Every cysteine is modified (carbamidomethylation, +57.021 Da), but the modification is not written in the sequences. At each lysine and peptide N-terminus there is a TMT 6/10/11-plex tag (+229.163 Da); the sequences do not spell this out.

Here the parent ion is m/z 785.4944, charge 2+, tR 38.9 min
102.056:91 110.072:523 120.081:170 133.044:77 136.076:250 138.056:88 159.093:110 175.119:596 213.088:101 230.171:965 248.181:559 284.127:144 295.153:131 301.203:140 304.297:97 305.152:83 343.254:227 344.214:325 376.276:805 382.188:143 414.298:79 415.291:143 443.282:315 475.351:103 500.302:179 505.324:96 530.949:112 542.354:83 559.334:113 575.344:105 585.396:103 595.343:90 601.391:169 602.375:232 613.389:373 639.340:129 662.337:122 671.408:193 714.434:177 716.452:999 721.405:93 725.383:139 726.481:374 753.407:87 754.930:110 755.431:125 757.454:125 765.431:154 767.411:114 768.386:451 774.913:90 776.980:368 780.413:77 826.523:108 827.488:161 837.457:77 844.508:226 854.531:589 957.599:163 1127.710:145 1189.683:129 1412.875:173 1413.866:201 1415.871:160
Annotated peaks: y1 (376.28), y2 (475.35), y5 (716.45), y6 (844.51), y7 (957.60), y9 (1127.71), b1 (344.21), b2 (443.28), b3 (500.30), b4 (613.39), b5 (726.48), b6 (854.53), y4-H2O (601.39), y4-NH3 (602.38), y6-NH3 (827.49), a2 (415.29), a4 (585.40), precursor-NH3++ (776.98), intact tag (230.17)
Top hit: NVGLIQPGSVK (prob. 0.99)
Mods: only the fixed ones; Elemental formula: C65[13C]8H126N16[15N]2O19; Monoisotopic mass: 1568.9656 Da; Bond coverage: 8 of 10; Protein: Complement C3 (C3, P01026); Precursor neutral mass: 1568.974 Da; Cleavage: one end was not made by the enzyme

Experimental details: The sample derives from Rattus norvegicus. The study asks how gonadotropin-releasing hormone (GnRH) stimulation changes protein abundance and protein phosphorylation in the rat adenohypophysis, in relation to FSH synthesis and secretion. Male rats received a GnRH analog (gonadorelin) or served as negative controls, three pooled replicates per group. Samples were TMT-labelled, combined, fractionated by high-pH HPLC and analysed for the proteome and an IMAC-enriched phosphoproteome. Conditions of this sample: material: adenohypophysis; multiplexed conditions: negative control and GnRH (gonadorelin) treated. Proteolytic enzyme: trypsin. Spectra were recorded on Q Exactive HF using HCD fragmentation.